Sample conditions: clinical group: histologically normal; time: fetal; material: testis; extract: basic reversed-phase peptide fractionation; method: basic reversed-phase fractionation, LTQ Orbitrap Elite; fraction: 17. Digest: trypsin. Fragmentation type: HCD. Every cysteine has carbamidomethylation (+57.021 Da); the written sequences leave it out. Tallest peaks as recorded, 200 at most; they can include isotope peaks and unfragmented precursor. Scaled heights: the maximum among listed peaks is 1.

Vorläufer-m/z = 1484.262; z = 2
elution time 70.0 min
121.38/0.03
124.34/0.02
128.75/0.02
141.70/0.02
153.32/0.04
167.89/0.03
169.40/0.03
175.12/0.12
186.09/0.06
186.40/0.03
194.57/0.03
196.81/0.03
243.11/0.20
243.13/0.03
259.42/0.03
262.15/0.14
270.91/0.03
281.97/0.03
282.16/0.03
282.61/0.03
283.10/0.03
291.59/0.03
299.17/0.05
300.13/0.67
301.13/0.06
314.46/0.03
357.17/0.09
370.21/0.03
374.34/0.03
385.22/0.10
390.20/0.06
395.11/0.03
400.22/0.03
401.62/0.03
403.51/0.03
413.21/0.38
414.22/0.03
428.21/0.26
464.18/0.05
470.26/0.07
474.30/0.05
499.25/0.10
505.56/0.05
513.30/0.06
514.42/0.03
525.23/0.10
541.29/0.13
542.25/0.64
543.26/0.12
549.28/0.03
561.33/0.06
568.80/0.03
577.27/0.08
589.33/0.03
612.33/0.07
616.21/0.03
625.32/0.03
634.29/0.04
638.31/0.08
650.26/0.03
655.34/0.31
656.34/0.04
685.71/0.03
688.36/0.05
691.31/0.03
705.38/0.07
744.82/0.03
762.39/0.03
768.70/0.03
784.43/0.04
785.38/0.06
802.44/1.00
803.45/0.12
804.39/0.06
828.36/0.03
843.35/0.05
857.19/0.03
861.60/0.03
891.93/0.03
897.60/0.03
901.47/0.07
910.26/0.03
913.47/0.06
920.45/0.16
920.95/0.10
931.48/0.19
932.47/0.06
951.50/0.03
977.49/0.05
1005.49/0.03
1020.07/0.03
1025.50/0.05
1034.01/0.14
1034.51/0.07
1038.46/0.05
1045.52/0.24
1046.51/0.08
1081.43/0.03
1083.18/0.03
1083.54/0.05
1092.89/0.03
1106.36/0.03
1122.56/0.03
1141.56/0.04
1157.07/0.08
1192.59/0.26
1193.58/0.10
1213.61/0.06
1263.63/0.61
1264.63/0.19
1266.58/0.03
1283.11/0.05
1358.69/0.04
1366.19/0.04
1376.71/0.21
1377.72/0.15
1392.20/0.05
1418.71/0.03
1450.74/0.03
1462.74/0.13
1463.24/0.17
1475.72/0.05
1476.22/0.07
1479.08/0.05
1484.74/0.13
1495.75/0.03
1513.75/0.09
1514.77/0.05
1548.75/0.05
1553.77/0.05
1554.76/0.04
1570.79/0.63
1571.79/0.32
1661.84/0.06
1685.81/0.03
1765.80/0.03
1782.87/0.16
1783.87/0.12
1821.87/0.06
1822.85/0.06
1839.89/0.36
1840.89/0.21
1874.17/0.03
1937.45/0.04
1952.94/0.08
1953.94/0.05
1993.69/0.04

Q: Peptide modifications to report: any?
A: Yes, the peptide has carbamylation on the N-terminus.

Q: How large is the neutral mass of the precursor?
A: That works out to 2966.509 Da: (m/z − 1.00728) × 2.

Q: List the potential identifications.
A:
* (+43.01)-AAGGIELFVGGIGPDGHIAFNEPGSSLVSR, 0.99

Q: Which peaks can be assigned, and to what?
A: y8 = 802.44, b4 = 300.13, b6 = 542.25, y15 = 1570.79, y12 = 1263.63, b5 = 413.21, y18 = 1839.89, y15 iso1 = 1571.79, b7 = 655.34, y11 = 1192.59, y10 = 1045.52, y18 iso1 = 1840.89, y13 = 1376.71, b3 = 243.11, y12 iso1 = 1264.63, y9 = 931.48, y17 = 1782.87, y18²⁺ = 920.45, y13 iso1 = 1377.72, y2 = 262.15, y21²⁺ = 1034.01, internal PGSSLV = 541.29, b6 iso1 = 543.26, y8 iso1 = 803.45, y1 = 175.12, y17 iso1 = 1783.87, y18²⁺ iso1 = 920.95, a5 = 385.22, y14 = 1513.75, internal GGIE = 357.17, y23²⁺ = 1157.07, b9 = 901.47, y7 = 705.38, parent-NH3²⁺ iso1 = 1476.22, y21²⁺ iso1 = 1034.51, y9-H2O = 913.47, internal ELF = 390.20, y18-NH3 = 1822.85, y5 = 561.33, y18-H2O = 1821.87, b2 = 186.09, b4 iso1 = 301.13, y24²⁺ = 1213.61, y14 iso1 = 1514.77, y4 = 474.30, parent-NH3²⁺ = 1475.72, internal AGGI = 299.17, y21-NH3²⁺ = 1025.50, b22²⁺ = 1083.54, y7-NH3 = 688.36, y15-NH3 = 1553.77, y13-H2O = 1358.69, b7 iso1 = 656.34, y15-NH3 iso1 = 1554.76, y8-H2O = 784.43, y14-H2O = 1495.75, internal IE = 243.13, y20²⁺ = 1005.49, y29-NH3²⁺ = 1418.71, y17²⁺ = 891.93, y16 = 1685.81, b5 iso1 = 414.22

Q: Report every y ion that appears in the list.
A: y1, y2, y4, y5, y7, y8, y9, y10, y11, y12, y13, y14, y15, y16, y17, y18, y20, y21, y23 and y24.